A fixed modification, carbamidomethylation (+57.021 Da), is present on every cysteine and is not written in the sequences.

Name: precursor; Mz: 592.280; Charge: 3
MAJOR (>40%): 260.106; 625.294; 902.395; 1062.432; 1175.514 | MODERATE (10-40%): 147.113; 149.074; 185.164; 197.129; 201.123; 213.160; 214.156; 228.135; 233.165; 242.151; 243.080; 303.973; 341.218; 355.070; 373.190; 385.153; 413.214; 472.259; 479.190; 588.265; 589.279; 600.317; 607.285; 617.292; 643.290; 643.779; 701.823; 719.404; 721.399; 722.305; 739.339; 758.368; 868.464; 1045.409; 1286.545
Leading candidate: MQLVQLCYNPDHEK [secure]
Modified residues: only the fixed ones | Intensity explained: 77% | Protein: Glutathione S-transferase (GSTM3, Q2KIV8) | Position in protein: 113-126 | Observed mass: 1773.818 Da
Peak annotations: [(625.294, "y5+"), (260.106, "b2+"), (1062.432, "y8+"), (902.395, "y7+"), (1175.514, "y9+"), (341.218, "internal-QLV"), (739.339, "y6+"), (373.190, "b3+"), (643.779, "y10-NH3++"), (413.214, "y3+"), (185.164, "internal-LV-CO"), (243.080, "b2-NH3+"), (228.135, "internal-VQ"), (643.290, "y10-H2O++"), (472.259, "b4+"), (600.317, "b5+"), (607.285, "y5-H2O+"), (242.151, "internal-QL"), (758.368, "y12++"), (1045.409, "y8-NH3+"), (147.113, "y1+"), (214.156, "internal-QL-CO"), (722.305, "y6-NH3+"), (1286.545, "y10-NH3+"), (701.823, "y11++"), (479.190, "internal-PDHE"), (213.160, "internal-LV"), (588.265, "y9++")]

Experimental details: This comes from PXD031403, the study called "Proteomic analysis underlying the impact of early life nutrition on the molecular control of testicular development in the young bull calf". Organism(s): Bos taurus. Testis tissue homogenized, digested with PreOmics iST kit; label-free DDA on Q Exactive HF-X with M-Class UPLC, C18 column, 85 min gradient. Experimental condition: material: testes parenchyma. Peptides were generated by digestion with trypsin. The technique used to fragment the peptides was HCD.